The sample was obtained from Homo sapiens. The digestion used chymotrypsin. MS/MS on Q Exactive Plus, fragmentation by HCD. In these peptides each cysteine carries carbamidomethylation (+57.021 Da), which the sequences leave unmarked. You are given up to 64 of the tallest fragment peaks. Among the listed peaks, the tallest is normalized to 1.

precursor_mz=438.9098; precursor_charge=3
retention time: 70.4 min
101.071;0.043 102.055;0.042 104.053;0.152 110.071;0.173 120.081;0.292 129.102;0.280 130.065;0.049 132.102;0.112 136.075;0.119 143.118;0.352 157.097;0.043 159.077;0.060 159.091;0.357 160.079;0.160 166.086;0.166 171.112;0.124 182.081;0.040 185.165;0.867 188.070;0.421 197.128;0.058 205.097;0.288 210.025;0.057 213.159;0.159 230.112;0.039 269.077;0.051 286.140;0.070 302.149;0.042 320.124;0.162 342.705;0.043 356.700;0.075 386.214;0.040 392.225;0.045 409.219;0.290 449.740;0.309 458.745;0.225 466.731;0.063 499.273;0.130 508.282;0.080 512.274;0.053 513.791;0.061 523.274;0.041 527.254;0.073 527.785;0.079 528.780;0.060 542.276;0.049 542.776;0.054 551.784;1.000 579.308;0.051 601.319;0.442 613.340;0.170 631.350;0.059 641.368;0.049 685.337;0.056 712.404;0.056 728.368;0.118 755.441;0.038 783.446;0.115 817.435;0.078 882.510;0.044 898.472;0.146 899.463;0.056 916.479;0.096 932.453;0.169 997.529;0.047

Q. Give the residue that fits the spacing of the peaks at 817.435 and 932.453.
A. The spacing comes out at 115.018. That corresponds to aspartate (D), residue mass 115.027.

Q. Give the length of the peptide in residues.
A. Number of residues: 12.

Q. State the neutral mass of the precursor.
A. It is 1313.708 Da, since (m/z − 1.00728) × 3 gives that value.

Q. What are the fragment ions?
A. 205.097 y1, 320.124 y2, 817.435 y7, 409.219 y7^2, 932.453 y8, 466.731 y8^2, 523.274 y9^2, 551.784 y10^2, 601.319 y11^2, 213.159 b2, 542.776 y10-H2O^2, 185.165 a2, 129.102 VG-CO internal, 143.118 GL-CO internal, 157.097 VG internal, 171.112 GL internal, 286.140 GLD internal, 159.091 immonium W

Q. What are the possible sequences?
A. LVGLDARKAADW
Probability: 0.99

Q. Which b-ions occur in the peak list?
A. b2.

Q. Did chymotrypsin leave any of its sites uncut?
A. It contains 2, located after L1 and L4.

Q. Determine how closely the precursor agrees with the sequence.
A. Theory gives m/z 438.9103; the error is then -1.2 ppm.